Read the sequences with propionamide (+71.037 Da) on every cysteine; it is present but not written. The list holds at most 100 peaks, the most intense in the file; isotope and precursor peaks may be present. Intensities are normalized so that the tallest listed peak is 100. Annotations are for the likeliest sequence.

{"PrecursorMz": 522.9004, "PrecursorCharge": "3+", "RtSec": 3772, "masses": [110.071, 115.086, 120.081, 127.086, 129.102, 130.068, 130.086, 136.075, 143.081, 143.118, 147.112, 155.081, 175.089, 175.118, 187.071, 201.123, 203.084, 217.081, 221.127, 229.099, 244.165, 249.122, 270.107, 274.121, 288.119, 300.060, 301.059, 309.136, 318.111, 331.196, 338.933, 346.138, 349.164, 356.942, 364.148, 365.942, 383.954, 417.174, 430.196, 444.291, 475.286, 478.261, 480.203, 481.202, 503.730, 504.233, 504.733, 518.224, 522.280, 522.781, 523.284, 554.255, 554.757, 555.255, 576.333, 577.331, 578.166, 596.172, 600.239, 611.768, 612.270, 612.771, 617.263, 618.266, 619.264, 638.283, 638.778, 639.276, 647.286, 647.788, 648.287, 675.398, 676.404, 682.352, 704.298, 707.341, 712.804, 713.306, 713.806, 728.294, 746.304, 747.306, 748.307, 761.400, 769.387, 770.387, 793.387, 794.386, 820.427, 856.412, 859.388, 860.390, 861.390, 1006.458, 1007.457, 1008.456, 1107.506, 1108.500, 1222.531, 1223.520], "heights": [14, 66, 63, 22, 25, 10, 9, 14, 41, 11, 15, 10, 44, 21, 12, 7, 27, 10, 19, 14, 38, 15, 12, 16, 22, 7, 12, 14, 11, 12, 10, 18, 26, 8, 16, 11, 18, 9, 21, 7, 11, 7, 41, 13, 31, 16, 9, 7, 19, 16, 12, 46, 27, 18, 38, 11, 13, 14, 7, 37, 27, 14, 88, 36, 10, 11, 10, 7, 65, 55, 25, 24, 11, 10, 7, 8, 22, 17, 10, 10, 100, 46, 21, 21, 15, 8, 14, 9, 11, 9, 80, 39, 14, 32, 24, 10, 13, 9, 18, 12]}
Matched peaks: y1 = 175.118 | y2 = 349.164 | y3 = 480.203 | y4 = 617.263 | y4^2+ = 309.136 | y5 = 746.304 | y6 = 859.388 | y6^2+ = 430.196 | y7 = 1006.458 | y7^2+ = 503.730 | y8 = 1107.506 | y8^2+ = 554.255 | y9 = 1222.531 | y9^2+ = 611.768 | y10^2+ = 647.286 | y11^2+ = 712.804 | b2 = 143.081 | b3 = 274.121 | y4-NH3 = 600.239 | y5-H2O = 728.294 | y10-H2O^2+ = 638.283 | y11-NH3^2+ = 704.298 | a2 = 115.086 | AM-CO internal = 175.089 | AD internal = 187.071 | AM internal = 203.084 | DT internal = 217.081 | TF-CO internal = 221.127 | TF internal = 249.122 | ADT-H2O internal = 270.107 | ADT internal = 288.119 | MAD internal = 318.111 | DTF-H2O internal = 346.138 | DTF internal = 364.148 | H immonium = 110.071 | F immonium = 120.081 | y3 isotope = 481.202 | y7^2+ isotope = 504.233 | y7^2+ 2nd isotope = 504.733 | y8^2+ isotope = 554.757 | y8^2+ 2nd isotope = 555.255 | y9^2+ isotope = 612.270 | y9^2+ 2nd isotope = 612.771 | y4 isotope = 618.266 | y4 2nd isotope = 619.264 | y10^2+ isotope = 647.788 | y10^2+ 2nd isotope = 648.287 | y11^2+ isotope = 713.306 | y11^2+ 2nd isotope = 713.806 | y5 isotope = 747.306 | y5 2nd isotope = 748.307 | y6 isotope = 860.390 | y6 2nd isotope = 861.390 | y7 isotope = 1007.457 | y7 2nd isotope = 1008.456 | y8 isotope = 1108.500
Candidates, best first:
1. AAMADTFLEHMCR, 0.99
Organism: Homo sapiens | Cleavage: one end was not made by the enzyme | Order not shown by the fragments: none

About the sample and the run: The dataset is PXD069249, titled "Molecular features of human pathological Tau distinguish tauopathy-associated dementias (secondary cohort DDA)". In terms of species, the sample is from Homo sapiens. Pathological Tau was isolated from post-mortem brain tissue of people with different tauopathies to find disease-specific molecular features. This subset compares progressive supranuclear palsy, corticobasal degeneration and Pick's disease in one brain region (Brodmann area 39). Experimental condition: material: brain tissue, Brodmann area 39; extract: sarkosyl-insoluble fraction; clinical group: Pick's disease. Digestion enzyme: trypsin. Tandem mass spectra were obtained on Q Exactive HF by means of HCD fragmentation.